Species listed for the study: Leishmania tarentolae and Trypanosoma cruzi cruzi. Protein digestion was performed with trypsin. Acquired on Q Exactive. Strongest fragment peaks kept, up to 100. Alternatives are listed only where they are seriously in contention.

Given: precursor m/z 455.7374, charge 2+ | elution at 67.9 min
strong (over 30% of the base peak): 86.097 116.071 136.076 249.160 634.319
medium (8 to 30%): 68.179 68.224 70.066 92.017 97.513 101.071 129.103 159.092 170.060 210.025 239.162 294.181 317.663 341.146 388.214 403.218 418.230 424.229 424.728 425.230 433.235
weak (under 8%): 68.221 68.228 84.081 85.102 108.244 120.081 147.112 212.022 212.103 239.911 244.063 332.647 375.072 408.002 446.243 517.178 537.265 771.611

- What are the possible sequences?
  1. LYPNEFK, 85%

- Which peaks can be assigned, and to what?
  147.112 -> y1, 294.181 -> y2, 537.265 -> y4, 634.319 -> y5, 317.663 -> y5++, 129.103 -> y1-H2O, 249.160 -> a2, 212.103 -> int PN, 341.146 -> int PNE, 70.066 -> imm(P), 84.081 -> imm(K-NH3), 86.097 -> imm(L/I), 120.081 -> imm(F), 136.076 -> imm(Y)